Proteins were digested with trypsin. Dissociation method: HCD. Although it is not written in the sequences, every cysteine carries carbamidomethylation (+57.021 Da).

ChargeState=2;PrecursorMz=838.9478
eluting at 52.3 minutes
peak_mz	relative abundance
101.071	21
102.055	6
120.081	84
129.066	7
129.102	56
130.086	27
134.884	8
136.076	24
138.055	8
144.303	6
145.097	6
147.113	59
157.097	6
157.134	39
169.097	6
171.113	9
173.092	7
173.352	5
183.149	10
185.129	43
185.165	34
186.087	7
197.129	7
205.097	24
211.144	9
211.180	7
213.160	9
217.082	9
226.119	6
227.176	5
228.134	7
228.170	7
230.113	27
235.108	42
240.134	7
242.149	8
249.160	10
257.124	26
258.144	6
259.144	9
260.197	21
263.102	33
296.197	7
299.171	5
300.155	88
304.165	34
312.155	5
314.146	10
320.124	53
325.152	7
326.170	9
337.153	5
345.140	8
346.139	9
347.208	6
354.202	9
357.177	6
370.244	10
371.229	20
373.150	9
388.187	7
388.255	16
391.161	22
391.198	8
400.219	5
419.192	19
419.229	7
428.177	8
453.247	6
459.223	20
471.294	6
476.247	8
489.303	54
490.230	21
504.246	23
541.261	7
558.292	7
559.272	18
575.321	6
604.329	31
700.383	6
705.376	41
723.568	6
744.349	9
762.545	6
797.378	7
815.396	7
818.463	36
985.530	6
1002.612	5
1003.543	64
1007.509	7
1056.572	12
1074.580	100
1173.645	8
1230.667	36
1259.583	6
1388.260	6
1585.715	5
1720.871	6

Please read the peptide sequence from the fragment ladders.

For the precursor at m/z 838.9478 in charge state 2+, the neutral mass is 1675.881 Da.

y series (read from the C-terminus; start 19.018, water plus a proton):
y1 147.113: +128.095 = K
y2 260.197: +113.084 = L/I
y3 388.255: +128.058 = Q
y4 489.303: +101.048 = T
y5 604.329: +115.026 = D
y6 705.376: +101.047 = T
y7 818.463: +113.087 = L/I
y9 1003.543: +185.080 = a gap (could be A + N, or G + Q, in either order)
y10 1074.580: +71.037 = A
y11 1173.645: +99.065 = V
y12 1230.667: +57.022 = G
Whole peptide (MH+) minus the last y ion: 446.22 = an unread stretch

b ladder, starting at 1.007 for a proton, read from the N-terminus:
b2 185.129: +184.122 = a gap (could be A + L/I, in either order)
b3 300.155: +115.026 = D
b5 504.246: +204.091 = a gap (could be F + G, in either order)

The complement of y 1230.667 lies 147.07 from b 300.155: F

These steps get as far as {184.122}DFGVA{185.080}LTDTQLK, leaving the gaps open. L stands for leucine or isoleucine, which have the same mass.

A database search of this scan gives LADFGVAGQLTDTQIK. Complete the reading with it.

The gap of 184.122 is LA, calculated 184.121.
The gap of 185.080 is GQ, calculated 185.080.
The peptide's calculated mass is 1675.878 Da.

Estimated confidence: 99%
Fragment ions: 1074.580 -> y10, 300.155 -> b3, 120.081 -> imm(F), 1003.543 -> y9, 147.113 -> y1, 129.102 -> y1-H2O, 489.303 -> y4, 320.124 -> int. DFG, 185.129 -> b2, 235.108 -> int. DF-CO, 705.376 -> y6, 157.134 -> a2, 1230.667 -> y12, 818.463 -> y7, 304.165 -> int. FGV, 263.102 -> int. DF, 604.329 -> y5, 230.113 -> int. TQ, 130.086 -> y1-NH3, 257.124 -> int. AGQ, 205.097 -> int. FG, 504.246 -> b5, 391.161 -> int. ADFG, 260.197 -> y2, 101.071 -> imm(Q), 371.229 -> y3-NH3, 419.192 -> int. DFGV, 388.255 -> y3, 1056.572 -> y10-H2O, 370.244 -> y3-H2O, 171.113 -> int. VA, 217.082 -> int. TD, 345.140 -> int. DTQ, 242.149 -> int. QL, 476.247 -> a5, 1173.645 -> y11, 129.066 -> int. AG, 228.134 -> int. GVA, 186.087 -> int. GQ, 157.097 -> int. GV, 985.530 -> y9-H2O, 471.294 -> y4-H2O, 400.219 -> int. GQLT, 299.171 -> int. GQL